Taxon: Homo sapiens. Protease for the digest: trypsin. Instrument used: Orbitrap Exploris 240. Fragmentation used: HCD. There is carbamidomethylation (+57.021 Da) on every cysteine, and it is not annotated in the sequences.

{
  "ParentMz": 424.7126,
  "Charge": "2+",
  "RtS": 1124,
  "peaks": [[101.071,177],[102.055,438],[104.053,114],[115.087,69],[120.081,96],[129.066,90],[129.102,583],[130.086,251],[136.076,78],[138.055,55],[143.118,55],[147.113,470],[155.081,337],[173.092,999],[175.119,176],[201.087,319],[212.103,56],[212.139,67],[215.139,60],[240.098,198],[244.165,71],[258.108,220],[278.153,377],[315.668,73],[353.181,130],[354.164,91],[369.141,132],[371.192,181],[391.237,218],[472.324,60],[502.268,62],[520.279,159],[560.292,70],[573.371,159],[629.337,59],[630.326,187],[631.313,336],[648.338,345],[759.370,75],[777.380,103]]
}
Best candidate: AEQEIMK
Assignment confidence: secure
Chemical formula: C35H61N9O13S | Calculated monoisotopic mass: 847.4110 Da | Share of listed intensity explained: 77% | Cleavages seen: 6 of 6 | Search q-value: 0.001 | Protein match: Insulin-like growth factor 2 mRNA-binding protein 1 (IGF2BP1, Q9NZI8) | Protein positions: 339-345 | Protein's organism: Homo sapiens | Observed mass: 847.411 Da
What each peak is: {"147.113": "y1", "278.153": "y2", "391.237": "y3", "520.279": "y4", "648.338": "y5", "777.380": "y6", "201.087": "b2", "129.102": "y1-H2O", "130.086": "y1-NH3", "502.268": "y4-H2O", "630.326": "y5-H2O", "631.313": "y5-NH3", "315.668": "y5-H2O++", "759.370": "y6-H2O", "173.092": "a2", "240.098": "int. EQ-H2O", "258.108": "int. EQ", "353.181": "int. QEI-H2O", "371.192": "int. QEI", "101.071": "imm. Q", "102.055": "imm. E", "104.053": "imm. M"}